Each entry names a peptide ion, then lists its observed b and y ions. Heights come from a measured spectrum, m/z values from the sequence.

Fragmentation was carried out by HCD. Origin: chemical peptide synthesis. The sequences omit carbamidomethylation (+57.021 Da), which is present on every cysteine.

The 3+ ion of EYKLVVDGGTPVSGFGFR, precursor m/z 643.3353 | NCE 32
175.119 10 y(1)
263.642 1 y(4)(2+)
293.113 2 b(2)
322.187 1 y(2)
379.209 7 y(3)
421.208 3 b(3)
433.730 62 y(8)(2+)
452.742 1 b(8)(2+)
484.253 3 y(9)(2+)
526.277 7 y(4)
531.777 1 b(10)(2+)
534.292 6 b(4)
580.303 2 b(11)(2+)
583.299 28 y(5)
633.361 8 b(5)
670.331 100 y(6)
732.429 5 b(6)
769.399 29 y(7)
818.446 2 y(16)(2+)
847.456 4 b(7)
866.452 75 y(8)
961.499 8 b(9)
967.500 2 y(9)
1062.547 7 b(10)
1081.542 2 y(11)

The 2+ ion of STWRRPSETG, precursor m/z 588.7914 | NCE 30
177.087 64 y(2)
189.087 39 b(2)
306.130 4 y(3)
344.188 9 b(5)(2+)
393.162 5 y(4)
401.712 7 y(7)(2+)
436.230 11 b(7)(2+)
490.214 86 y(5)
494.752 21 y(8)(2+)
500.752 100 b(8)(2+)
531.267 20 b(4)
545.275 5 y(9)(2+)
551.275 31 b(9)(2+)
646.315 56 y(6)
687.369 41 b(5)
802.417 4 y(7)

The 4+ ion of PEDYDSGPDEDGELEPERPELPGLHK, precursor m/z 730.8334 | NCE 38
147.113 36 y(1)
227.103 50 b(2)
284.172 75 y(2)
342.130 100 b(3)
397.256 8 y(3)
424.907 6 y(11)(3+)
454.277 10 y(4)
505.193 18 b(4)
551.330 46 y(5)
620.220 47 b(5)
636.857 77 y(11)(2+)
664.414 7 y(6)
701.378 32 y(12)(2+)
707.252 13 b(6)
757.920 39 y(13)(2+)
764.273 21 b(7)
822.441 8 y(14)(2+)
850.952 27 y(15)(2+)
890.509 9 y(8)
908.465 19 y(16)(2+)
972.987 7 y(17)(2+)
976.353 15 b(9)
1030.500 8 y(18)(2+)
1272.706 13 y(11)

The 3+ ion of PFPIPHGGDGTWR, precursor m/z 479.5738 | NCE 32
175.119 8 y(1)
245.128 29 b(2)
342.181 3 b(3)
345.192 1 b(6)(2+)
361.198 1 y(2)
373.703 1 b(7)(2+)
443.202 73 y(8)(2+)
455.265 4 b(4)
462.246 3 y(3)
491.728 100 y(9)(2+)
519.267 22 y(4)
548.270 5 y(10)(2+)
552.318 4 b(5)
596.797 8 y(11)(2+)
634.294 2 y(5)
670.331 5 y(12)(2+)
691.316 8 y(6)
748.337 70 y(7)
885.396 13 y(8)
982.449 51 y(9)
1095.533 2 y(10)

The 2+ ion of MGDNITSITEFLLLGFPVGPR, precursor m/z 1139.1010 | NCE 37
175.119 18 y(1)
189.069 6 b(2)
272.172 12 y(2)
304.096 21 b(3)
329.193 22 y(3)
418.139 34 b(4)
525.314 62 y(5)
531.223 17 b(5)
632.271 7 b(6)
672.383 21 y(6)
719.303 3 b(7)
729.404 77 y(7)
842.488 49 y(8)
955.572 46 y(9)
1068.656 30 y(10)
1215.725 54 y(11)
1344.767 31 y(12)
1445.815 100 y(13)
1558.899 24 y(14)
1645.931 44 y(15)
1746.979 49 y(16)
1860.063 4 y(17)

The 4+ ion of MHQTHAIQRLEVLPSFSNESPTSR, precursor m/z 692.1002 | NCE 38
175.119 19 y(1)
230.629 16 y(4)(2+)
262.151 8 y(2)
269.107 69 b(2)
274.145 3 y(5)(2+)
363.199 15 y(3)
397.165 29 b(3)
449.231 8 b(11)(3+)
460.251 100 y(4)
482.254 8 b(12)(3+)
498.213 10 b(4)
519.949 2 b(13)(3+)
547.283 96 y(5)
552.280 7 b(9)(2+)
604.781 2 y(11)(2+)
608.822 9 b(10)(2+)
635.272 5 b(5)
659.344 14 b(17)(3+)
673.343 91 b(11)(2+)
676.326 36 y(6)
706.309 8 b(6)
722.878 90 b(12)(2+)
779.420 59 b(13)(2+)
790.369 30 y(7)
819.393 6 b(7)
827.946 9 b(14)(2+)
871.462 10 b(15)(2+)
877.401 34 y(8)
1024.469 7 y(9)
1045.534 2 b(18)(2+)
1111.501 6 y(10)
1444.748 4 b(12)
1557.832 6 b(13)

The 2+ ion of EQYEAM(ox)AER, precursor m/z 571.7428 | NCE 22
175.119 16 y(1)
258.108 38 b(2)
297.139 1 y(5)(2+)
304.162 15 y(2)
361.661 2 y(6)(2+)
375.199 35 y(3)
421.172 6 b(3)
443.192 65 y(7)(2+)
507.221 4 y(8)(2+)
522.234 51 y(4)
550.214 3 b(4)
593.271 100 y(5)
621.251 1 b(5)
722.314 60 y(6)
768.287 1 b(6)
839.324 1 b(7)
885.377 80 y(7)
968.367 1 b(8)
1013.436 1 y(8)

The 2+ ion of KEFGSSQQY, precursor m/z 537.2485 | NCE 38
182.081 100 y(1)
231.621 1 b(4)(2+)
258.145 16 b(2)
275.137 1 b(5)(2+)
310.140 14 y(2)
382.682 2 b(7)(2+)
405.213 22 b(3)
438.198 3 y(3)
446.712 1 b(8)(2+)
462.235 11 b(4)
525.230 2 y(4)
549.267 22 b(5)
636.299 17 b(6)
764.357 19 b(7)
892.416 5 b(8)

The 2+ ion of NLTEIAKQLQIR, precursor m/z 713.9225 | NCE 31
175.119 14 y(1)
228.134 49 b(2)
288.203 7 y(2)
329.182 16 b(3)
393.253 3 y(6)(2+)
416.262 13 y(3)
428.772 5 y(7)(2+)
458.225 27 b(4)
485.314 11 y(8)(2+)
529.346 20 y(4)
549.835 14 y(9)(2+)
571.309 11 b(5)
600.359 70 y(10)(2+)
642.346 6 b(6)
656.901 18 y(11)(2+)
657.404 57 y(5)
770.441 1 b(7)
785.499 53 y(6)
856.536 100 y(7)
898.499 5 b(8)
969.620 49 y(8)
1011.583 3 b(9)
1098.663 41 y(9)
1139.642 2 b(10)
1199.711 57 y(10)
1252.726 2 b(11)

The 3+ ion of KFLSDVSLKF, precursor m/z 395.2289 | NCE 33
166.086 100 y(1)
276.171 14 b(2)
294.181 92 y(2)
389.255 23 b(3)
407.265 14 y(3)
476.287 16 b(4)
494.297 48 y(4)
591.314 92 b(5)

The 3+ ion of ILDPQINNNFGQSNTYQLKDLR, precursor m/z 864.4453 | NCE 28
175.119 9 y(1)
227.175 38 b(2)
288.203 86 y(2)
342.202 44 b(3)
386.737 2 y(6)(2+)
403.230 12 y(3)
439.255 2 b(4)
468.269 3 y(7)(2+)
518.793 3 y(8)(2+)
531.325 10 y(4)
567.314 17 b(5)
575.814 3 y(9)(2+)
619.330 8 y(10)(2+)
644.409 11 y(5)
680.398 18 b(6)
683.360 3 y(11)(2+)
711.870 20 y(12)(2+)
772.468 10 y(6)
785.405 13 y(13)(2+)
794.441 3 b(7)
842.426 17 y(14)(2+)
899.448 19 y(15)(2+)
935.531 11 y(7)
956.469 79 y(16)(2+)
1013.011 42 y(17)(2+)
1036.579 6 y(8)
1077.040 11 y(18)(2+)
1125.567 100 y(19)(2+)
1150.621 7 y(9)
1152.566 3 b(20)(2+)
1169.595 2 b(10)
1183.080 54 y(20)(2+)
1237.654 11 y(10)
1239.622 8 y(21)(2+)
1365.712 3 y(11)
1422.734 8 y(12)
1569.802 2 y(13)
1797.888 2 y(15)

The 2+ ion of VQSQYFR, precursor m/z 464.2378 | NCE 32
175.119 10 y(1)
228.134 14 b(2)
307.158 1 y(4)(2+)
315.166 1 b(3)
322.187 7 y(2)
350.674 1 y(5)(2+)
414.704 1 y(6)(2+)
443.225 1 b(4)
485.251 11 y(3)
613.309 9 y(4)
700.341 100 y(5)
828.400 15 y(6)